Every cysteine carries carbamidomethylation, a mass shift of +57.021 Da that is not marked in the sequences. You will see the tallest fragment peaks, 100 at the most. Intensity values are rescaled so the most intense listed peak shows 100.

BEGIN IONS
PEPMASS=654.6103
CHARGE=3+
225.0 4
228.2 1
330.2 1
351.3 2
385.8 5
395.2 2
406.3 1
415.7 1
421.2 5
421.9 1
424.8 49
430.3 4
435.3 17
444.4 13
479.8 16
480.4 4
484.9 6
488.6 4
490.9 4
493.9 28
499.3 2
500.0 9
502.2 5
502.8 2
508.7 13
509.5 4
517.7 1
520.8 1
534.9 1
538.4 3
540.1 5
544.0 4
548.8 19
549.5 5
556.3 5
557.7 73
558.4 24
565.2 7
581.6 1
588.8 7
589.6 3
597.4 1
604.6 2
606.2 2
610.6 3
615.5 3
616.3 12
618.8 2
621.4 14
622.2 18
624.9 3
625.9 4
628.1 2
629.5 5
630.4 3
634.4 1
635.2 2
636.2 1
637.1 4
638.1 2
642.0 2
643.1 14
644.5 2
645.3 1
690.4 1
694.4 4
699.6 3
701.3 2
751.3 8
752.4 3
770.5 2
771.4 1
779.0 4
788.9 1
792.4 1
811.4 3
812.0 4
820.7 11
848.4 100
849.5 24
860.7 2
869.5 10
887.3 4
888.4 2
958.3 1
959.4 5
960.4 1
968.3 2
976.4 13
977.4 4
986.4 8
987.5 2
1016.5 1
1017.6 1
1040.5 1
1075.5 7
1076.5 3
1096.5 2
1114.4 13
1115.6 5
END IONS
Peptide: SHT[Phospho]TGHSVVQPGECTER (tentative) or S[Phospho]HTTGHSVVQPGECTER (doubtful) or SHTT[Phospho]GHSVVQPGECTER (doubtful)
Precursor neutral mass: 1960.809 Da
Interpreted peaks under the best match:
| m/z | ion |
|---|---|
| 848.4 | y7 |
| 557.7 | b10^2 |
| 424.8 | y7^2 |
| 493.9 | b9^2 |
| 849.5 | y7 isotope |
| 548.8 | b10-18^2 |
| 622.2 | precursor-98^3 |
| 435.3 | b8-18^2 |
| 479.8 | y8-18^2 |
| 444.4 | b8^2 |
| 508.7 | b10-98^2 |
| 1114.4 | b10 |
| 976.4 | y8 |
| 820.7 | y15-98^2 or b15-18^2 |
| 869.5 | y15^2 |
| 751.3 | y6 |
| 986.4 | b9 |
| 565.2 | y4 |
| 1075.5 | y9 |
| 1115.6 | b10 isotope |
| 887.3 | b8 |
| 977.4 | y8 isotope |
| 694.4 | y5 |
| 779.0 | y14^2 |
| 752.4 | y6 isotope |
| 538.4 | y9^2 |
| 1076.5 | y9 isotope |
| 987.5 | b9 isotope |
| 1016.5 | b10-98 |

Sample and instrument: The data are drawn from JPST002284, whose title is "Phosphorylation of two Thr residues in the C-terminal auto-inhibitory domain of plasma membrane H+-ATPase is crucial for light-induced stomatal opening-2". This one is from Arabidopsis thaliana. Sample conditions: material: guard cell protoplasts; extract: phosphopeptide enrichment (HAMMOC titania). Cleaved with trypsin. The experiment used LTQ Orbitrap as its mass spectrometer. Low-resolution MS/MS; allow 0.5 m/z on fragment masses.